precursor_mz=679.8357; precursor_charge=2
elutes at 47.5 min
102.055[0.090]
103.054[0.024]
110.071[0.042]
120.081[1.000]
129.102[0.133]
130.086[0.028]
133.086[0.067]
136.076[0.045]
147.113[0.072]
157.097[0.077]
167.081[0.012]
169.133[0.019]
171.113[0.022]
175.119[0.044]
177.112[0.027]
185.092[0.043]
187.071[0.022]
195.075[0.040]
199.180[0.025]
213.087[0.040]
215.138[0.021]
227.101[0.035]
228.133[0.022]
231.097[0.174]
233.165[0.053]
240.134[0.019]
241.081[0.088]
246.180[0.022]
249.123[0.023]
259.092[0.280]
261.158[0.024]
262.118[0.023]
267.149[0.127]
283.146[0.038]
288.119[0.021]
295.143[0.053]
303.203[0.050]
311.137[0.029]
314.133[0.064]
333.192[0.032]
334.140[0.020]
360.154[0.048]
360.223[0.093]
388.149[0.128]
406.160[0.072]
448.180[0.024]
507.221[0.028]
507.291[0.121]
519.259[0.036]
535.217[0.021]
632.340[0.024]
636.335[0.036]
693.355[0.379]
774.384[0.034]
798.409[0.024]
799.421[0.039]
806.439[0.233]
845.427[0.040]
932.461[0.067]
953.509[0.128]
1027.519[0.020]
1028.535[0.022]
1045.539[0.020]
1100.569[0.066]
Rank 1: EEFFLGEFGGVK, 0.99
PTMs: none; Chemical formula: C65H91N13O19; Theoretical neutral mass: 1357.6554 Da; Mass error: +1.1 ppm; Share of listed intensity explained: 76%; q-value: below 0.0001; Precursor neutral mass: 1357.657 Da; Order not shown by the fragments: none
Identified fragments: 102.06 [a1+]; 120.08 [imm. F]; 129.10 [y1-H2O+]; 130.09 [y1-NH3+]; 147.11 [y1+]; 157.10 [internal-GV]; 171.11 [internal-LG]; 187.07 [internal-GE]; 231.10 [a2+]; 233.17 [internal-FL-CO]; 241.08 [b2-H2O+]; 246.18 [y2+]; 259.09 [b2+]; 261.16 [internal-FL]; 262.12 [internal-FGG]; 267.15 [internal-FF-CO]; 295.14 [internal-FF]; 303.20 [y3+]; 334.14 [internal-GEF]; 360.22 [y4+]; 388.15 [b3-H2O+]; 406.16 [b3+]; 507.29 [y5+]; 535.22 [b4-H2O+]; 636.34 [y6+]; 693.36 [y7+]; 806.44 [y8+]; 953.51 [y9+]; 1100.57 [y10+]

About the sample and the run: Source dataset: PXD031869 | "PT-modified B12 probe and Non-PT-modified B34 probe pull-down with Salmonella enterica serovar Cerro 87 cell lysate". Source species: Salmonella enterica subsp. enterica serovar Cerro. Streptavidin bead pull-down with biotinylated DNA probes, SDS-PAGE, in-gel trypsin digestion, Strata X desalting, nano-LC C18 (44 min gradient), Q Exactive HCD MS/MS, Mascot search. The digesting enzyme was trypsin. Mass spectrometer: Q Exactive.